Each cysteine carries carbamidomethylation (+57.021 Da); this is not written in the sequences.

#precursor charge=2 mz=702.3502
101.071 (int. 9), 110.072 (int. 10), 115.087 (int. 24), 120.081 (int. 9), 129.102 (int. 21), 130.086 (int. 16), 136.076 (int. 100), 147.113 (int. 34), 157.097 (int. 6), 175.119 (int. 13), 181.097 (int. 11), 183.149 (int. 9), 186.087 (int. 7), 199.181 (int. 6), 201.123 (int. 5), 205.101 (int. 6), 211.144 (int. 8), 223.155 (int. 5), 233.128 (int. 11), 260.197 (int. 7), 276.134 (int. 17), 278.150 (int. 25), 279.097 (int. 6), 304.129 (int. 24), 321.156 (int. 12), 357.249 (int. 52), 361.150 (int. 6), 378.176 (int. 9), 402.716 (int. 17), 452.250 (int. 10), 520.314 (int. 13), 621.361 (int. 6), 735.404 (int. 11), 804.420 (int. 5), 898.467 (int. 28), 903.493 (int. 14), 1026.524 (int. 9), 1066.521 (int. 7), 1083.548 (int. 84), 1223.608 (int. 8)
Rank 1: YR[Deamidated]GQYNTYPIK (99%)
Calculated monoisotopic mass: 1402.6881 Da
Precursor error: -1.6 ppm
Matched intensity: 71%
Organism: Homo sapiens
Observed mass: 1402.686 Da
Ion assignments:
y1+: 147.11
y2+: 260.20
y3+: 357.25
y4+: 520.31
y5+: 621.36
y6+: 735.40
y7+: 898.47
y8+: 1026.52
y9+: 1083.55
b2+: 321.16
b3+: 378.18
y1-H2O+: 129.10
y1-NH3+: 130.09
y9-NH3+: 1066.52
y10-NH3+: 1223.61
b2-NH3+: 304.13
b3-NH3+: 361.15
internal PI-CO: 183.15
internal GQ: 186.09
internal PI: 211.14
immonium Q: 101.07
immonium Y: 136.08

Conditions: Origin (species): Homo sapiens. Experimental condition: material: saliva; clinical group: healthy; fraction: 5. The protease used was trypsin. Ion dissociation was performed by HCD.